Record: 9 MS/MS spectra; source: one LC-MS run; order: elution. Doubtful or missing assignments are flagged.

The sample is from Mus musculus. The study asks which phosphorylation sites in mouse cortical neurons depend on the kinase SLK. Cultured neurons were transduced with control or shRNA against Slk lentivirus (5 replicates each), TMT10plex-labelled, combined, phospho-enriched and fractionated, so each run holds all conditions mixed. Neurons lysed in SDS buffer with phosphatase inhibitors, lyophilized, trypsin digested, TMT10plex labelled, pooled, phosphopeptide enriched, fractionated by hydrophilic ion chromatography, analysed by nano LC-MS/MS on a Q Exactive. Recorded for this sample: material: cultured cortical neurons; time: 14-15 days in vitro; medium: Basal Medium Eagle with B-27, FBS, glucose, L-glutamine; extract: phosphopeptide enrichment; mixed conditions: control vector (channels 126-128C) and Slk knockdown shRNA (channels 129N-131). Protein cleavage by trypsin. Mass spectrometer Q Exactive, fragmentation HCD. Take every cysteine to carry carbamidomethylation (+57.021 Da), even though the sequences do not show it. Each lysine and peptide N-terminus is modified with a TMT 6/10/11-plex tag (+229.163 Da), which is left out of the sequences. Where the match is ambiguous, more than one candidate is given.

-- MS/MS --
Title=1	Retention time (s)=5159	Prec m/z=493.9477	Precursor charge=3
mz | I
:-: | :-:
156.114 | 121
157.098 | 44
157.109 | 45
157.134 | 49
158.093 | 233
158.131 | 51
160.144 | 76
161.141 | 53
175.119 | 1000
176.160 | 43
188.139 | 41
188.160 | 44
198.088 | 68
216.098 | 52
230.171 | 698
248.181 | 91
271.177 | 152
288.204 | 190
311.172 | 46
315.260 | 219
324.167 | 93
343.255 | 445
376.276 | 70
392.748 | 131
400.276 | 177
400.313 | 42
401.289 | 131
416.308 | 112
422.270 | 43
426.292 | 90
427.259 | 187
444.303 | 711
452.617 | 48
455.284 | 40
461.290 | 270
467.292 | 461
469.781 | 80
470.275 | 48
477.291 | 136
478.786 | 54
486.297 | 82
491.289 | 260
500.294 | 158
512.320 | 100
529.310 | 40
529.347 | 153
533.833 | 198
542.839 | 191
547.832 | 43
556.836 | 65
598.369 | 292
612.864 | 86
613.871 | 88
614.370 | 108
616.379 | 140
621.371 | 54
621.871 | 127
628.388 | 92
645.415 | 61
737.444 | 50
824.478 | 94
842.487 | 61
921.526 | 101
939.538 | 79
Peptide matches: {"LTPSRS[Phospho]QILR": "fair", "LT[Phospho]PSRSQILR": "speculative"}
The fragments leave the site open.
From protein: FERM domain-containing protein 4A (Frmd4a, Q8BIE6)
Explained peaks, taking the likeliest candidate: 157.109 is y1-H2O, 158.093 is y1-NH3, 175.119 is y1, 230.171 is whole tag, 271.177 is y2-NH3, 288.204 is y2, 315.260 is a1, 343.255 is b1, 392.748 is b5++, 401.289 is y3, 416.308 is a2, 426.292 is b2-H2O, 427.259 is b6-H3PO4++, 444.303 is b2, 461.290 is parent-H3PO4+++, 469.781 is y8-H3PO4++, 491.289 is b7-H3PO4++, 512.320 is y4-NH3, 529.347 is y4, 547.832 is b8-H3PO4++, 598.369 is y5-H3PO4, 628.388 is b4

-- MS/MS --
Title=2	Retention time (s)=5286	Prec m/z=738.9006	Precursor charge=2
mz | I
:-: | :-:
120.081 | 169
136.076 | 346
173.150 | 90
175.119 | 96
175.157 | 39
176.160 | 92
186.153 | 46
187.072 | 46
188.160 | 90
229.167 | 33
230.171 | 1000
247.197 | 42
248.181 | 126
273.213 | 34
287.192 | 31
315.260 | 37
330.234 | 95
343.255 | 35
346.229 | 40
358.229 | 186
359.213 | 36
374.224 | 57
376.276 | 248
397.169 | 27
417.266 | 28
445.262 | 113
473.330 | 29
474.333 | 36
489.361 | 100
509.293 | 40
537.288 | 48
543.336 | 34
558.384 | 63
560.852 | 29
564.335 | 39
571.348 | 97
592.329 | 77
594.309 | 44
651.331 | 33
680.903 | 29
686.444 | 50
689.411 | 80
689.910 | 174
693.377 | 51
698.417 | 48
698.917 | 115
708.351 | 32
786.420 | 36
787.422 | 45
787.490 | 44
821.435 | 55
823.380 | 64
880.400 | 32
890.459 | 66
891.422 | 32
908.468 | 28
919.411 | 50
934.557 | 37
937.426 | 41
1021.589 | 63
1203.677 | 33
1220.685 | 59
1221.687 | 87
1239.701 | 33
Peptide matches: {"QSFTQS[Phospho]LK": "firm"}
Precursor mass error: +5.1 ppm
Explained intensity: 51%
From protein: Kinesin-like protein KIF13A (Kif13a, Q9EQW7)
Explained peaks: 120.081 is imm F, 230.171 is whole tag, 330.234 is a1, 358.229 is b1, 376.276 is y1, 417.266 is a2, 445.262 is b2, 489.361 is y2, 558.384 is y3-H3PO4, 564.335 is a3, 592.329 is b3, 686.444 is y4-H3PO4, 689.910 is parent-H3PO4++, 693.377 is b4, 787.490 is y5-H3PO4, 821.435 is b5, 890.459 is b6-H3PO4, 934.557 is y6-H3PO4, 1021.589 is y7-H3PO4

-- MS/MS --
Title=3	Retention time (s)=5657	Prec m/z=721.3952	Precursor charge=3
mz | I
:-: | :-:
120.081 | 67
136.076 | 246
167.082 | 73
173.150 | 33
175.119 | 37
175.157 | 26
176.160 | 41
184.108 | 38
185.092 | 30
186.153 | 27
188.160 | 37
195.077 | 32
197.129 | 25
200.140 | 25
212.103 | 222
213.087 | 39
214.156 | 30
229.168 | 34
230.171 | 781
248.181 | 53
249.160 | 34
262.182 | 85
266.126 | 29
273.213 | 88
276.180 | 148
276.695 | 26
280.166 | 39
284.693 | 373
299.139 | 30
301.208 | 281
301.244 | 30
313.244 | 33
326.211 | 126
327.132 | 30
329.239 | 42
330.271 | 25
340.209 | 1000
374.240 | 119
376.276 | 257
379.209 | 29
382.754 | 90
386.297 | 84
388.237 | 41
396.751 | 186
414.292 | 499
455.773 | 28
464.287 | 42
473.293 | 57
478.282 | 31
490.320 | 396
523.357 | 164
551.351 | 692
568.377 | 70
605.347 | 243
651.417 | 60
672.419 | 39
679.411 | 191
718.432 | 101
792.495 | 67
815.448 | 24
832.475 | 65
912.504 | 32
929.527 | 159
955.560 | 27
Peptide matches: {"ALHQLYYDPNIDNK": "firm"}
Precursor mass error: +3.0 ppm
Explained intensity: 79%
From protein: Importin-13 (Ipo13, Q8K0C1)
Explained peaks: 136.076 is imm Y, 184.108 is internal PN-CO, 185.092 is internal DP-CO, 212.103 is internal PN, 213.087 is internal DP, 230.171 is whole tag, 266.126 is internal HQ, 273.213 is a1, 276.180 is b3++, 299.139 is internal YY-CO, 301.208 is b1, 327.132 is internal YY, 340.209 is b4++, 376.276 is y1, 379.209 is internal LHQ, 386.297 is a2, 388.237 is b5-NH3++, 396.751 is b5++, 414.292 is b2, 473.293 is y2-NH3, 478.282 is b6++, 490.320 is y2, 523.357 is a3, 551.351 is b3, 605.347 is y3, 651.417 is a4, 679.411 is b4, 718.432 is y4, 792.495 is b5, 815.448 is y5-NH3, 832.475 is y5, 912.504 is y6-NH3, 929.527 is y6, 955.560 is b6

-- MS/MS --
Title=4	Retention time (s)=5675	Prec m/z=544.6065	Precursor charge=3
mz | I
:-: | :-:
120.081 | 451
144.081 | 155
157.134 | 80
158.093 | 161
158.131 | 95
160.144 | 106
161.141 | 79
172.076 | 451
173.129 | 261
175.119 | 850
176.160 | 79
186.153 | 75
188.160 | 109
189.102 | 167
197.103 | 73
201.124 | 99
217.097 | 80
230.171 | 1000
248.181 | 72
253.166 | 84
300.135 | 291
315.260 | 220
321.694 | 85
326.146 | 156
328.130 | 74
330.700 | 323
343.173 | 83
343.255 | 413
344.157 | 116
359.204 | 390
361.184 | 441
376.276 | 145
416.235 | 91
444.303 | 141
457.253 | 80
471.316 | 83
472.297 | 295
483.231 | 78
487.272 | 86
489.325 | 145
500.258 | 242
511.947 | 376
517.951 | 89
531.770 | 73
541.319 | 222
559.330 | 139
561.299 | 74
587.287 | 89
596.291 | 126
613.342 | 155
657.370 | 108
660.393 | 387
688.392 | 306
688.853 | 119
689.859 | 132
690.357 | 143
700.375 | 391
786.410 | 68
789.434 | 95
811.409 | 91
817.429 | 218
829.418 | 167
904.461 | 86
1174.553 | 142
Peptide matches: {"LES[Phospho]FESLRGER": "firm"}
Precursor mass error: +3.5 ppm
Explained intensity: 59%
From protein: Rho guanine nucleotide exchange factor 2 (Arhgef2, Q60875)
Explained peaks: 120.081 is imm F, 158.093 is y1-NH3, 173.129 is internal SL-CO, 175.119 is y1, 201.124 is internal SL, 230.171 is whole tag, 315.260 is a1, 343.173 is y3-H2O, 343.255 is b1, 344.157 is y3-NH3, 359.204 is y6++, 361.184 is y3, 444.303 is a2, 472.297 is b2, 500.258 is y4-NH3, 511.947 is parent-H3PO4+++, 531.770 is y9-H3PO4++, 541.319 is b3-H3PO4, 596.291 is y10-H3PO4++, 613.342 is y5-NH3, 688.392 is b4-H3PO4, 700.375 is y6-NH3, 817.429 is b5-H3PO4, 829.418 is y7-NH3, 904.461 is b6-H3PO4

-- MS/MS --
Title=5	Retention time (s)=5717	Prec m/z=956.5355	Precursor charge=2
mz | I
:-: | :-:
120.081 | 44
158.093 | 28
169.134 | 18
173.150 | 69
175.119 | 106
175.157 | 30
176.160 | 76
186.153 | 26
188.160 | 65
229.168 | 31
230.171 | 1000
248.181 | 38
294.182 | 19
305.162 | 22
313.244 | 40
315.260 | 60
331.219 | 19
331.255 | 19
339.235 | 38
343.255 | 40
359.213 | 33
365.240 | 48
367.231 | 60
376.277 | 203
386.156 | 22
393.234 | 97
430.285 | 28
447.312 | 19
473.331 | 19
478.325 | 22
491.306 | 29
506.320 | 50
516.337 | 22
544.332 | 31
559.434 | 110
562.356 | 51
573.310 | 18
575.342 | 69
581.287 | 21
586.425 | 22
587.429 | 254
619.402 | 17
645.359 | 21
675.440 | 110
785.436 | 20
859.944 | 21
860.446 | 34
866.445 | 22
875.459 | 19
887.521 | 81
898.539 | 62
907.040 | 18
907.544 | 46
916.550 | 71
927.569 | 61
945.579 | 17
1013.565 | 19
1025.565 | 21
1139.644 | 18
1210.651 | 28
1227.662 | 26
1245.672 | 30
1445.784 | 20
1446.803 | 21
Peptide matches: {"KPSSS[Phospho]PDLWK": "fair", "KPSS[Phospho]SPDLWK": "speculative", "KPS[Phospho]SSPDLWK": "speculative"}
The fragments leave the site open.
From protein: Chromosome alignment-maintaining phosphoprotein 1 (Champ1, Q8K327)
Explained peaks, taking the likeliest candidate: 230.171 is whole tag, 376.277 is y1, 559.434 is a1, 562.356 is y2, 587.429 is b1, 675.440 is y3, 887.521 is y5, 907.544 is parent-H3PO4++, 927.569 is b5-H3PO4, 1139.644 is b7-H3PO4, 1227.662 is y9-H3PO4

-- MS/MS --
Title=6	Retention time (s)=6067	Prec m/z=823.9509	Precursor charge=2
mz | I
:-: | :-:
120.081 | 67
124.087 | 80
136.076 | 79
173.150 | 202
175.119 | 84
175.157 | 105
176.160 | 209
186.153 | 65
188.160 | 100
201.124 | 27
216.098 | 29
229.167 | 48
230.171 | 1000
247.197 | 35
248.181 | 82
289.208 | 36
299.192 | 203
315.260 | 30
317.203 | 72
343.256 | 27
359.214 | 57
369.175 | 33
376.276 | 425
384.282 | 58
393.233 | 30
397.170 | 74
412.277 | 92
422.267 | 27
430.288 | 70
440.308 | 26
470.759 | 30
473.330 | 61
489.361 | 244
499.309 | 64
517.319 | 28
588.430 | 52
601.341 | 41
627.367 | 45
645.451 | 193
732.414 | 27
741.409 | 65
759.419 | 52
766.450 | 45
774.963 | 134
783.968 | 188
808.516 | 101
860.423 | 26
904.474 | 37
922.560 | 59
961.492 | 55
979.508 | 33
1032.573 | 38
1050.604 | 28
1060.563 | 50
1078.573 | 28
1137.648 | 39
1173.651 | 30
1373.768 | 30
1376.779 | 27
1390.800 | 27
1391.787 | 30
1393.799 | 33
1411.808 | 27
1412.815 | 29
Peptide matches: {"S[Phospho]LSQNYGVLK": "good", "SLS[Phospho]QNYGVLK": "speculative"}
The fragments leave the site open.
Precursor mass error: +1.6 ppm
Explained intensity: 52%
From protein: Peroxiredoxin-2 (Prdx2, Q61171)
Explained peaks, taking the likeliest candidate: 136.076 is imm Y, 230.171 is whole tag, 369.175 is a1, 376.276 is y1, 397.170 is b1, 412.277 is b2-H3PO4, 489.361 is y2, 499.309 is b3-H3PO4, 588.430 is y3, 627.367 is b4-H3PO4, 645.451 is y4, 741.409 is b5-H3PO4, 774.963 is parent-H3PO4++, 808.516 is y5, 904.474 is b6-H3PO4, 922.560 is y6, 961.492 is b7-H3PO4, 1060.563 is b8-H3PO4, 1137.648 is y8, 1173.651 is b9-H3PO4

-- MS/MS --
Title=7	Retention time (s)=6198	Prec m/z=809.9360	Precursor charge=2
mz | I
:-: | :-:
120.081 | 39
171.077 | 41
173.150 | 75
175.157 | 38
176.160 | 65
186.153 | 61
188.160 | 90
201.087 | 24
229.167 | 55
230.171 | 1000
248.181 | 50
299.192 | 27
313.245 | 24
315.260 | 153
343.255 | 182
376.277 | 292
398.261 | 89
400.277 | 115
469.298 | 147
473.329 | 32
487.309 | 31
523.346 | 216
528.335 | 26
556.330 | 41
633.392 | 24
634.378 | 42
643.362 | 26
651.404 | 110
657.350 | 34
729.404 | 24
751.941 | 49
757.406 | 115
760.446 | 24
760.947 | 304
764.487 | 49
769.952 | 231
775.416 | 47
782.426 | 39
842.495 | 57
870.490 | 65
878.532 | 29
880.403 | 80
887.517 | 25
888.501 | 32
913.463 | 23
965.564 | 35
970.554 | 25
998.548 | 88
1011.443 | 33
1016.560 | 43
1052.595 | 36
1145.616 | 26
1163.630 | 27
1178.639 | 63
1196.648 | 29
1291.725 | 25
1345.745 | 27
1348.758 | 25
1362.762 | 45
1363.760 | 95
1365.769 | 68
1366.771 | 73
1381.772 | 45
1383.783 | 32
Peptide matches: {"LGS[Phospho]SSNLQFK": "fair", "LGSS[Phospho]SNLQFK": "speculative"}
The fragments leave the site open.
From protein: Disks large homolog 5 (Dlg5, E9Q9R9)
Explained peaks, taking the likeliest candidate: 120.081 is imm F, 230.171 is whole tag, 315.260 is a1, 343.255 is b1, 376.277 is y1, 400.277 is b2, 469.298 is b3-H3PO4, 523.346 is y2, 556.330 is b4-H3PO4, 633.392 is y3-H2O, 634.378 is y3-NH3, 643.362 is b5-H3PO4, 651.404 is y3, 757.406 is b6-H3PO4, 760.947 is parent-H3PO4++, 764.487 is y4, 870.490 is b7-H3PO4, 878.532 is y5, 965.564 is y6, 998.548 is b8-H3PO4, 1052.595 is y7, 1145.616 is b9-H3PO4, 1178.639 is y9-H3PO4

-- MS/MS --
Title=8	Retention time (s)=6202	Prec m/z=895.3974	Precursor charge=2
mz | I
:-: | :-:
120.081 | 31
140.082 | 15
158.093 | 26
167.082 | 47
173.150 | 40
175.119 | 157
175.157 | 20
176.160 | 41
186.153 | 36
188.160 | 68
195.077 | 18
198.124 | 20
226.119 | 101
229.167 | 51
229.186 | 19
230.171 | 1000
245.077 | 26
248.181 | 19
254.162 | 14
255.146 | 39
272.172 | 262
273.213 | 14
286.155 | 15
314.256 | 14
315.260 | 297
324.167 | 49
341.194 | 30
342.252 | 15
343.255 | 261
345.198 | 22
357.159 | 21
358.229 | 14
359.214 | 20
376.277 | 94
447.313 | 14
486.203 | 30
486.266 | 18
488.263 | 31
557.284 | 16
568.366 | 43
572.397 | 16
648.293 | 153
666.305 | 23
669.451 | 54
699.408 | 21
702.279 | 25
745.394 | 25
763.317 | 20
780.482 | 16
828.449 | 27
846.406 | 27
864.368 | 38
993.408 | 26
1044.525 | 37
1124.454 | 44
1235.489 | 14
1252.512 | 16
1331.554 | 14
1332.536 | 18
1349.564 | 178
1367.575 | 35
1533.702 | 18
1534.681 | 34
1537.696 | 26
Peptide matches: {"LPQMETDCFS[Phospho]PR": "firm"}
Precursor mass error: +1.3 ppm
Explained intensity: 75%
From protein: Isoform 5 of E3 ubiquitin-protein ligase UBR4 (Ubr4, A2AN08-5)
Explained peaks: 120.081 is imm F, 158.093 is y1-NH3, 175.119 is y1, 198.124 is internal PQ-CO, 226.119 is internal PQ, 230.171 is whole tag, 254.162 is y2-H2O, 255.146 is y2-NH3, 272.172 is y2, 315.260 is a1, 341.194 is y3-H3PO4, 343.255 is b1, 357.159 is internal PQM, 486.203 is internal PQME, 488.263 is y4-H3PO4, 568.366 is b3, 648.293 is y5-H3PO4, 699.408 is b4, 702.279 is internal PQMETD, 763.317 is y6-H3PO4, 828.449 is b5, 846.406 is parent-H3PO4++, 864.368 is y7-H3PO4, 993.408 is y8-H3PO4, 1044.525 is b7, 1124.454 is y9-H3PO4, 1252.512 is y10-H3PO4, 1349.564 is y11-H3PO4

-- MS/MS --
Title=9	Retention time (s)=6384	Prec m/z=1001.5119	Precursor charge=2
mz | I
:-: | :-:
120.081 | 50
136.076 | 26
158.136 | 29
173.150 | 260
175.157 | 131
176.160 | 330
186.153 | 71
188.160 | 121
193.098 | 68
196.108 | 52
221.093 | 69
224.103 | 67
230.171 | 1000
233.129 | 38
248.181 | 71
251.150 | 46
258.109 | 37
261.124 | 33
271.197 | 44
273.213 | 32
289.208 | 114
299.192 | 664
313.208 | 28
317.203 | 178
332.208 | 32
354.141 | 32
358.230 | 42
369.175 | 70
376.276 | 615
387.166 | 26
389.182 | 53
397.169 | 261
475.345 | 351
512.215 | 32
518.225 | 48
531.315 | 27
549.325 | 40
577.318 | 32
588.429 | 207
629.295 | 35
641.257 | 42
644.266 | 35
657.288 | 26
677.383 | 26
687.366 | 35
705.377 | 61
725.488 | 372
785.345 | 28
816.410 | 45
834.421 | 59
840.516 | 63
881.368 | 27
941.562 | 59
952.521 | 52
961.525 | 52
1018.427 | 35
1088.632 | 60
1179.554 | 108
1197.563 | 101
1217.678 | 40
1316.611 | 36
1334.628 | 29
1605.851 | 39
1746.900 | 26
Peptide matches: {"S[Phospho]PYQEFTDHLVK": "firm"}
Precursor mass error: +3.9 ppm
Explained intensity: 54%
From protein: Small ribosomal subunit protein uS5 (Rps2, P25444)
Explained peaks: 120.081 is imm F, 136.076 is imm Y, 230.171 is whole tag, 354.141 is internal TDH, 369.175 is a1, 376.276 is y1, 389.182 is internal PYQ, 397.169 is b1, 475.345 is y2, 518.225 is internal PYQE, 588.429 is y3, 629.295 is a3, 657.288 is b3, 687.366 is b4-H3PO4, 725.488 is y4, 785.345 is b4, 816.410 is b5-H3PO4, 840.516 is y5, 941.562 is y6, 952.521 is parent-H3PO4++, 1088.632 is y7, 1179.554 is b8-H3PO4, 1217.678 is y8, 1316.611 is b9-H3PO4, 1605.851 is y11